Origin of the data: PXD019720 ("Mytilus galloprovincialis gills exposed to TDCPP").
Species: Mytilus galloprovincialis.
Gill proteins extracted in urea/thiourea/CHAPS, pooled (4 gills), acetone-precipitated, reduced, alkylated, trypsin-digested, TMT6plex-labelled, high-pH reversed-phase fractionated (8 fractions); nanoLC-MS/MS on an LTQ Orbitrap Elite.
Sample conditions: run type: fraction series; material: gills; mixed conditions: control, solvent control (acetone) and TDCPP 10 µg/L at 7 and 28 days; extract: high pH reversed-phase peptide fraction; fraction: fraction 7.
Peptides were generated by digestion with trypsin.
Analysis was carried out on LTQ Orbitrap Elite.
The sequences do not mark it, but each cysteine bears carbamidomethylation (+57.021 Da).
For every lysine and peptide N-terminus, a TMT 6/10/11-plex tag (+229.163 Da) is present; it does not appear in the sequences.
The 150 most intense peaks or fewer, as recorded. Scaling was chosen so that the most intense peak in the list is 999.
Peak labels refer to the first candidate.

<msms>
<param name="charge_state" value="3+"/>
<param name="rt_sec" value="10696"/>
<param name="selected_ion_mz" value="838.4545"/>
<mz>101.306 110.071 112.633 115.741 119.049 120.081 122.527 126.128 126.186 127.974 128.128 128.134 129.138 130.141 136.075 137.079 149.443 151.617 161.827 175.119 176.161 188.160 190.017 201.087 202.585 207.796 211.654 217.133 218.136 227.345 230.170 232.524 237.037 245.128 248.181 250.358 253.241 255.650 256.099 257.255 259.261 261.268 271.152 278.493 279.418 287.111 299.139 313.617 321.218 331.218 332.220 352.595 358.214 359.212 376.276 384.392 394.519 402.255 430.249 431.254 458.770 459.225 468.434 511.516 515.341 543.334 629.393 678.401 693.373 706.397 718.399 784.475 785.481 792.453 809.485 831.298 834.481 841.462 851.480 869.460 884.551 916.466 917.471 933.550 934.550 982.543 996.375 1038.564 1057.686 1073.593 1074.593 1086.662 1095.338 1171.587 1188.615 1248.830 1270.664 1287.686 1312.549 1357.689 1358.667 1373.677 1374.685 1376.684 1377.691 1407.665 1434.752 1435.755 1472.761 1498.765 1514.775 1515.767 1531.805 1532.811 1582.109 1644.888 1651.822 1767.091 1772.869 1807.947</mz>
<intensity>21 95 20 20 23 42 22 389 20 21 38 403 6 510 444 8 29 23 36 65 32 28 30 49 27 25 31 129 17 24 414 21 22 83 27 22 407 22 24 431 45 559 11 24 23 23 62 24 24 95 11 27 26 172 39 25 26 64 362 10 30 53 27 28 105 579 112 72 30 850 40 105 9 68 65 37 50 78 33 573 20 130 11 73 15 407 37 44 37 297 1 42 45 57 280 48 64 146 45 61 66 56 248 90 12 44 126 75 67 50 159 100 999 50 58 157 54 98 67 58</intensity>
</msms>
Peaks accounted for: 120.081 [immonium F]; 126.128 [reporter ion]; 128.128 [reporter ion]; 128.134 [reporter ion]; 129.138 [reporter ion]; 130.141 [reporter ion]; 136.075 [immonium Y]; 137.079 [immonium Y 13C]; 175.119 [y1]; 217.133 [int PF-CO]; 218.136 [int PF-CO 13C]; 230.170 [cleaved tag]; 245.128 [int PF]; 331.218 [a1]; 332.220 [a1 13C]; 358.214 [int LPF]; 359.212 [b1]; 402.255 [a2]; 430.249 [b2]; 431.254 [b2 13C]; 459.225 [int PFVD]; 515.341 [a3]; 543.334 [b3]; 629.393 [y3-NH3]; 678.401 [a4]; 706.397 [b4]; 792.453 [y4-NH3]; 809.485 [y4]; 841.462 [a5]; 869.460 [b5]; 982.543 [b6]; 1073.593 [y6]; 1074.593 [y6 13C]; 1171.587 [y7-NH3]; 1188.615 [y7]; 1270.664 [y8-NH3]; 1287.686 [y8]; 1434.752 [y9]; 1435.755 [y9 13C]; 1514.775 [y10-NH3]; 1515.767 [y10-NH3 13C]; 1531.805 [y10]; 1532.811 [y10 13C]; 1644.888 [y11]; 1807.947 [y12]
Interpretation: EAIYYLPFVDTYYNKR [99%]
PTMs: only the fixed ones; Elemental formula: C115[13C]8H179N23[15N]2O31; Calculated mass: 2512.3408 Da; Error: +0.3 ppm; Share of listed intensity explained: 67%; Cleavages seen: 12 of 15; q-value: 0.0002; From protein: Sperm-associated antigen 17 (MGAL_10B059837, A0A8B6EU46); Protein's organism: Mytilus galloprovincialis; Precursor neutral mass: 2512.342 Da